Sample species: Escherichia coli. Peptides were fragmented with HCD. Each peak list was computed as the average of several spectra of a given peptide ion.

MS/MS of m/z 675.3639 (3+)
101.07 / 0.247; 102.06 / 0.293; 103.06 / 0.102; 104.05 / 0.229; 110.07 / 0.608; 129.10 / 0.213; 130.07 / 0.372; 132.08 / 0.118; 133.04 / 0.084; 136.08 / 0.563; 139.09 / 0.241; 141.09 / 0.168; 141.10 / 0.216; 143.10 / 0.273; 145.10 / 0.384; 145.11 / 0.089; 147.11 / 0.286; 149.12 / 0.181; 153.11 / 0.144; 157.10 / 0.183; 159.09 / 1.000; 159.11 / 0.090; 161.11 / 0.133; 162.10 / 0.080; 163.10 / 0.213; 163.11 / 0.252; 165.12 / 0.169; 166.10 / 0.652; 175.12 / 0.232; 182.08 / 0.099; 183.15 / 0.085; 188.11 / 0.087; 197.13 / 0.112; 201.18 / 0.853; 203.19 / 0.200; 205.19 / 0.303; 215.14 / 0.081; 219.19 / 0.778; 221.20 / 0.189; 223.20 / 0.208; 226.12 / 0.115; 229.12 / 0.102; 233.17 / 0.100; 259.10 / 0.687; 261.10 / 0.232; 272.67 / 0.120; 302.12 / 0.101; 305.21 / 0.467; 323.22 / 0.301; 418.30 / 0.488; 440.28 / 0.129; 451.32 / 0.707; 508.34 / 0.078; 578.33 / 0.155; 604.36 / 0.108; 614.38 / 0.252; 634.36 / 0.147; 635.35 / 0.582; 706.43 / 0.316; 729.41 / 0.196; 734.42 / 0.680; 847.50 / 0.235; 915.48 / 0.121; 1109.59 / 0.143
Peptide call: (itraq8)-LC(cam)GVIFDWDK(itraq8)Y 99%
Bonds covered: 9 of 10
From protein: Inducible lysine decarboxylase (cadA, P0A9H3)
Residues: 52-62
Organism: Escherichia coli
Residues the ladder does not order: F6-D7
Peaks accounted for: immonium C(cam) at 133.04, immonium Y at 136.08, immonium W at 159.09, y1 at 182.08, intact tag at 305.21, b1 at 418.30, b2 at 578.33, y2 at 614.38, b3 at 635.35, a4 at 706.43, y3 at 729.41, b4 at 734.42, b5 at 847.50, y4 at 915.48, b7 at 1109.59